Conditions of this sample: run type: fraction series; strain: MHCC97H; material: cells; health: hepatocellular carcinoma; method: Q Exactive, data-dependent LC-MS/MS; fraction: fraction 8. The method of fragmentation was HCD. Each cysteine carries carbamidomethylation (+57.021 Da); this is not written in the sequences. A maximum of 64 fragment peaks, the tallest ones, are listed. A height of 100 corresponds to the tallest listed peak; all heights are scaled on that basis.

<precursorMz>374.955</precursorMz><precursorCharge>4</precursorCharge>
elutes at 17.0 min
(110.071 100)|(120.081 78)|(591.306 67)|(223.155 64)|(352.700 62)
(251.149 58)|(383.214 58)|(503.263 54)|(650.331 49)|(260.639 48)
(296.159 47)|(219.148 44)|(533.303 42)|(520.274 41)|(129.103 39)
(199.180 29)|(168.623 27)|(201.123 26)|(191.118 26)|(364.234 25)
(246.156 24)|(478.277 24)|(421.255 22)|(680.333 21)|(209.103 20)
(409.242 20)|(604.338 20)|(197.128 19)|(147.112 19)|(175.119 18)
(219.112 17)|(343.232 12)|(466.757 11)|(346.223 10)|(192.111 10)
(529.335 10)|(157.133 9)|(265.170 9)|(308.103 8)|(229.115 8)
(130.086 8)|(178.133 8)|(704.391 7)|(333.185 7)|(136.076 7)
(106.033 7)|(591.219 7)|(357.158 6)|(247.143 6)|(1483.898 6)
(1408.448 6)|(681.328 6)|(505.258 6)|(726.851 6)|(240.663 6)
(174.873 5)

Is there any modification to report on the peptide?
None to report.

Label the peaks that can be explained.
mz,ion
175.119,y1
246.156,y2
383.214,y3
192.111,y3^2
520.274,y4
260.639,y4^2
591.306,y5
296.159,y5^2
704.391,y6
352.700,y6^2
409.242,y7^2
466.757,y8^2
251.149,b2
364.234,b3
421.255,b4
478.277,b5
680.333,b7
346.223,b3-H2O
223.155,a2
209.103,internal-AH
110.071,imm. H

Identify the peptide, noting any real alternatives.
HIIGGSDLIAHHAR
Confidence: 0.90